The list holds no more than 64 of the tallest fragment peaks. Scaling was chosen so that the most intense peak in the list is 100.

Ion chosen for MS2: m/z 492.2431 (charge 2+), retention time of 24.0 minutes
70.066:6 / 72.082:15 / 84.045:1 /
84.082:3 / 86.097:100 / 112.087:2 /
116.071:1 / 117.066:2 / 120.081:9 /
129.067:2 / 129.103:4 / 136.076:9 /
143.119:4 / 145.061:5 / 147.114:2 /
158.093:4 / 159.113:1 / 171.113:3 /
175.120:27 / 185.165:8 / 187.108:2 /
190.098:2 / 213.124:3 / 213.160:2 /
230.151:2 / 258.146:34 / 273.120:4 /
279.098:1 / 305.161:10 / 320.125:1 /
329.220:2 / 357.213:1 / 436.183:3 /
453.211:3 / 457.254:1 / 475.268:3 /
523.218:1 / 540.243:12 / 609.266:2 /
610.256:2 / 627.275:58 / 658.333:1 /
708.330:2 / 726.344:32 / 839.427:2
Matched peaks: 175.120 [y1+ +R]; 453.211 [y3+ +YD]; 540.243 [y4+ +S]; 627.275 [y5+ +S]; 726.344 [y6+ +V]; 839.427 [y7+ +L]; 145.061 [b2+ +SG]; 258.146 [b3+ +L]; 357.213 [b4+ +V]; 158.093 [y1-NH3+]; 273.120 [y2-NH3+]; 436.183 [y3-NH3+]; 523.218 [y4-NH3+]; 609.266 [y5-H2O+]; 708.330 [y6-H2O+]; 117.066 [a2+]; 230.151 [a3+]; 329.220 [a4+]; 143.119 [GL-CO internal]; 159.113 [VS-CO internal]; 171.113 [GL internal]; 185.165 [LV-CO internal]; 187.108 [VS internal]; 213.160 [LV internal]; 279.098 [YD internal]; 72.082 [immonium V]; 86.097 [immonium L/I]; 112.087 [immonium R-NH3]; 136.076 [immonium Y]
Interpretation: SGLVSSYDR
Reliability: very high, 99%
Competing matches: none
Chemical formula: C41H66N12O16; Monoisotopic mass: 982.4720 Da; Matched intensity: 87%; Backbone bonds with an ion: 6 of 8; From protein: Endonuclease (FUG_LOCUS103885, A0A2H3FYC1); Position in protein: 107-115; Species: Gibberella zeae; Measured neutral mass: 982.472 Da; Residues whose order the peaks leave open: S1-G2, Y7-D8

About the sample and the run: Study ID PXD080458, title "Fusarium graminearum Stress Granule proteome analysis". Taxonomy: Fusarium graminearum. Sample details: extract: stress granule-enriched fraction. Digestion of the proteins employed trypsin. The peptides were measured on Q Exactive.